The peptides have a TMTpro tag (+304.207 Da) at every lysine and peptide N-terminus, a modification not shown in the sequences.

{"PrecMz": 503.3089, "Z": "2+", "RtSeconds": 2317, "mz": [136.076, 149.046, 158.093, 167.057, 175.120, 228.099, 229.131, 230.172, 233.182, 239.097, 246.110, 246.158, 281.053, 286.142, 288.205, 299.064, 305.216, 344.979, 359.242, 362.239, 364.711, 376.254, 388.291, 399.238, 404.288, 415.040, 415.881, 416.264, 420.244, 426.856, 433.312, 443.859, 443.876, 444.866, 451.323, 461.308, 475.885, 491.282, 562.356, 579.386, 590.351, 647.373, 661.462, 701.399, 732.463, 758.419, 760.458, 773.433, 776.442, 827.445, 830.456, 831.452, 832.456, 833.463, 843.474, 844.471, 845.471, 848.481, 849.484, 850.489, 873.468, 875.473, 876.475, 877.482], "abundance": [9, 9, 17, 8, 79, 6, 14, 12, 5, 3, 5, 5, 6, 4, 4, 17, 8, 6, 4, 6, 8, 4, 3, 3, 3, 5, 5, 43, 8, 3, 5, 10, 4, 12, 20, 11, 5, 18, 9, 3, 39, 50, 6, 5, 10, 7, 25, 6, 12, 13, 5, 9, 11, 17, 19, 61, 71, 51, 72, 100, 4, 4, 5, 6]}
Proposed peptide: GVEGLAR (prob. 0.99)
Chemical formula: C37[13C]7H77N11[15N]2O13 | Mass error: +9.3 ppm | Matched intensity: 33%
Annotation:
y1-NH3 158.093
y1 175.120
y2-NH3 229.131
y2 246.158
int(VEG) 286.142
intact tag 305.216
y3 359.242
b1 362.239
y4-NH3 399.238
y4 416.264
a2 433.312
b2 461.308
a3 562.356
b3 590.351
b4 647.373
a5 732.463
b5 760.458

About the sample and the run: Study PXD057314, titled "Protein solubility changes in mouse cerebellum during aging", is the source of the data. The sample was sourced from Mus musculus. Tissue fractions separated on short gels, in-gel trypsin digestion, TMT 18-plex labelling, pooling, basic pH RP offline fractionation, then nano C18 RP LC-MS/MS (90 min) on Orbitrap Exploris 480 in data-dependent HCD mode. Sample conditions: run type: fraction series; material: cerebellum; fraction: 54. Cleaved with trypsin. Mass spectrometer Orbitrap Exploris 480, fragmentation HCD.